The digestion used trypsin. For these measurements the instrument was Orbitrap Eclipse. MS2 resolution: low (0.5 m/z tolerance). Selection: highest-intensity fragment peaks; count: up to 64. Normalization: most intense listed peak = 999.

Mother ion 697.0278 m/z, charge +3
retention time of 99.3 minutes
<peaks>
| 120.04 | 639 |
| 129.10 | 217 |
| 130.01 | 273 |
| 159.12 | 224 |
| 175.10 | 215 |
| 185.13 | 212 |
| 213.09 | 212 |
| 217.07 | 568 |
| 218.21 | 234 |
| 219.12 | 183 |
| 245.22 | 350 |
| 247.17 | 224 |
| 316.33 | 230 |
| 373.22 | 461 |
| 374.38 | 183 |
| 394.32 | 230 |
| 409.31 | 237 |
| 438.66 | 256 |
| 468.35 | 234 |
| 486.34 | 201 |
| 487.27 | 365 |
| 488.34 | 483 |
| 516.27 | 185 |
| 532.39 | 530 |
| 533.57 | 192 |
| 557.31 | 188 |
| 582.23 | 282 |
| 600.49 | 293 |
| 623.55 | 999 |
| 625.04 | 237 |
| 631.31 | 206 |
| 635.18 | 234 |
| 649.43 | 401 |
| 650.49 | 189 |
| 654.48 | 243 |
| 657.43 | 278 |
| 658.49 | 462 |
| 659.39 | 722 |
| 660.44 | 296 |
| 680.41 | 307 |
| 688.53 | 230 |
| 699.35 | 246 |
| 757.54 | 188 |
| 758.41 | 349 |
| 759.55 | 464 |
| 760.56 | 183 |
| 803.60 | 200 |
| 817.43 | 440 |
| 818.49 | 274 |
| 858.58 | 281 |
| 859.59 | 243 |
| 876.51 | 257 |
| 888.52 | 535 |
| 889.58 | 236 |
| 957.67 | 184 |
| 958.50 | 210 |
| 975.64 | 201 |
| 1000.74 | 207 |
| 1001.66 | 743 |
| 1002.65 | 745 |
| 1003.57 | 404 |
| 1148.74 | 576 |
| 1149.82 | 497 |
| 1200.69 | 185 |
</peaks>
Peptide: QSILDM[Oxidation]TAVLLAC[Carbamidomethyl]GINPEK
Chance of being right: 0.99
Alternatives: none found
Precursor mass error: +1.0 ppm | Explained intensity: 26% | Cleavages seen: 10 of 18 | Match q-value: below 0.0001 | Stretches of unproven order: Q1-D5, M6-A8, P17-K19
Peak annotations: 373.22 = y3 +PEK | 487.27 = y4 +N | 600.49 = y5 +I | 657.43 = y6 +G | 817.43 = y7 +C[Carbamidomethyl] | 409.31 = y7²⁺ | 888.52 = y8 +A | 1001.66 = y9 +L | 557.31 = b5 | 876.51 = b8 +M[Oxidation]TA | 975.64 = b9 +V | 488.34 = b9²⁺ | 129.10 = y1-H2O | 958.50 = b9-NH3 | 818.49 = y7+i | 889.58 = y8+i